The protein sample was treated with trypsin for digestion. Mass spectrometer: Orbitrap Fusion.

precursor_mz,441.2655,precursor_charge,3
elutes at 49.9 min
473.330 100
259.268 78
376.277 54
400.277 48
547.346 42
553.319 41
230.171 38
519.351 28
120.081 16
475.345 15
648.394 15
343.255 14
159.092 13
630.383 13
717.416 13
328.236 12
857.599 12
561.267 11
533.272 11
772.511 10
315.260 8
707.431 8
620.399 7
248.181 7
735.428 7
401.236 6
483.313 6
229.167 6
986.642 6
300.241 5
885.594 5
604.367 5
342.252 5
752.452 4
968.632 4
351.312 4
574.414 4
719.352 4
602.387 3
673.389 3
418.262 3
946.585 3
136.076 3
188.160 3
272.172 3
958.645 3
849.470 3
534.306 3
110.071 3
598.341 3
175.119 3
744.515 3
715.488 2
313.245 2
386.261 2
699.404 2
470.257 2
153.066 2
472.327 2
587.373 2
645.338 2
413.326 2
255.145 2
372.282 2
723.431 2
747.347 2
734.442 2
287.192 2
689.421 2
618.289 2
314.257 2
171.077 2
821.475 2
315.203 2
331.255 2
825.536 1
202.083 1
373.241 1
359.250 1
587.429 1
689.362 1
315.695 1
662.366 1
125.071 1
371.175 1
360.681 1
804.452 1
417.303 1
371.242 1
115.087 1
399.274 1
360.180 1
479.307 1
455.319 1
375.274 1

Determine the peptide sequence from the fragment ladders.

The 3+ precursor ion, m/z 441.2655, has neutral mass 1320.775 Da.

In the y series, reading runs from the C-terminus and begins at water plus a proton (19.018):
y1 376.277: +357.259 = K(+229.16)
y2 473.330: +97.053 = P
y3 587.373: +114.043 = N
The gap from the last y ion to the whole peptide (MH+) is 734.41, which corresponds to a gap (residues unknown)

Starting from a proton (1.007), the b series reads from the N-terminus:
b1 343.255: +342.248 = L/I with the terminal +229.16
b2 400.277: +57.022 = G
b3 547.346: +147.069 = F
b4 648.394: +101.048 = T
b5 735.428: +87.034 = S
b6 849.470: +114.042 = N
Delta (MH+ - H2O - last b): 454.30 = possibly K(+229.16) + P (order not shown)

Calculated mass 1320.781 Da; matched peptide [+229.1629]-LGFTSNPK[+229.1629]. Caveat: nothing in these steps tells L from I.

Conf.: 99%
Assignments: {"120.08": "Imm-F", "202.08": "int(SN)", "230.17": "tag ion", "315.26": "a_1", "343.26": "b_1", "359.25": "y_1-NH3", "372.28": "a_2", "376.28": "y_1", "400.28": "b_2", "455.32": "y_2-H2O", "473.33": "y_2", "519.35": "a_3", "547.35": "b_3", "587.37": "y_3", "620.40": "a_4", "630.38": "b_4-H2O", "648.39": "b_4", "707.43": "a_5", "717.42": "b_5-H2O", "735.43": "b_5", "821.48": "a_6", "849.47": "b_6"}